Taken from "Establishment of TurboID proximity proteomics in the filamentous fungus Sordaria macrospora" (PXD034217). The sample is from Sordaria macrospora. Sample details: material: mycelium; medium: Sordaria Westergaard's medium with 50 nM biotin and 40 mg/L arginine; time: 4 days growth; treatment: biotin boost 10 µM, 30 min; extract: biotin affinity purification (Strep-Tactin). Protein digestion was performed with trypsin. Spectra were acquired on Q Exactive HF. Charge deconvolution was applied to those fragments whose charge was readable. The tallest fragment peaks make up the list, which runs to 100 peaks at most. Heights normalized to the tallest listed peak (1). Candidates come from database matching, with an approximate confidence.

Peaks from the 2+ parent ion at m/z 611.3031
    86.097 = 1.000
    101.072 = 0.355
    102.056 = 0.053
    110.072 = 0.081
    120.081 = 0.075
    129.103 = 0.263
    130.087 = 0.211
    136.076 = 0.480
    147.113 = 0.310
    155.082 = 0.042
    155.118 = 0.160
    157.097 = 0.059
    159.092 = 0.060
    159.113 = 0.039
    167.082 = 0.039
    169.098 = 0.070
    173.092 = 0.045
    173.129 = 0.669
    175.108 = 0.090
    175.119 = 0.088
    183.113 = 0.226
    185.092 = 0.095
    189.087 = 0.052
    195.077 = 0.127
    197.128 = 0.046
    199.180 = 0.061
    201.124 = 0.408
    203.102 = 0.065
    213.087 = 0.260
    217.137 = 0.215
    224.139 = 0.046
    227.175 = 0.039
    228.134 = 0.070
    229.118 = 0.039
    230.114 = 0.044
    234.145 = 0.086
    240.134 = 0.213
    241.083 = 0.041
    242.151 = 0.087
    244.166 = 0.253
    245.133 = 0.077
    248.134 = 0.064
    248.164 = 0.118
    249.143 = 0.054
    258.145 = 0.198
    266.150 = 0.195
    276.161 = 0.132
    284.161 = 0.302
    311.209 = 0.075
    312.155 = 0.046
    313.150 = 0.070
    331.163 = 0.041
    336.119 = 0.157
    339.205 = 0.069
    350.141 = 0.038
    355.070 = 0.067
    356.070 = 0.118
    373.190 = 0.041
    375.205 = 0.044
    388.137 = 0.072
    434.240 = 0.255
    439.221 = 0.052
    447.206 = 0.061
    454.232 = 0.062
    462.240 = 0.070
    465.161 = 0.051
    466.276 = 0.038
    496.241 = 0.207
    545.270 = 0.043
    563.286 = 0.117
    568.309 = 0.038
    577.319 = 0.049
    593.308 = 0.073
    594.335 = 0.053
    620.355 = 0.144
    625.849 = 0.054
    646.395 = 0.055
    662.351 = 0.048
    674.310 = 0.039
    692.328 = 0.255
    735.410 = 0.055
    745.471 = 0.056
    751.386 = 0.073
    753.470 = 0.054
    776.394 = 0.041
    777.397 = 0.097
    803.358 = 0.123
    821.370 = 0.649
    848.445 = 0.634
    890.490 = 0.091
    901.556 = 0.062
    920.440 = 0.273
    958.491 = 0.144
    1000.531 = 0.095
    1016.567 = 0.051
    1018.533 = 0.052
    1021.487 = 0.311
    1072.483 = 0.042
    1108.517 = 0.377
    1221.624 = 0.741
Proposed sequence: ISTVEEEWTK (confidence 99%)
Calculated monoisotopic mass: 1220.5925 Da; Precursor mass error: -0.7 ppm; Matched intensity: 43%; Source protein: Uncharacterized protein (SMACR_01294, A0A8S8ZWB9); Residues: 43-52; Species: Sordaria macrospora; Precursor neutral mass: 1220.592 Da
Explained peaks:
ion	m/z
imm(L/I)	86.097
imm(E)	102.056
y1-H2O	129.103
y1-NH3	130.087
y1	147.113
imm(W)	159.092
a2	173.129
b2-H2O	183.113
b2	201.124
y2	248.164
b3-H2O	284.161
int. EEE	388.137
y3	434.240
y4-H2O	545.270
y4	563.286
y5-H2O	674.310
y5	692.328
y6-H2O	803.358
y6	821.370
y7	920.440
y8	1021.487
y9	1108.517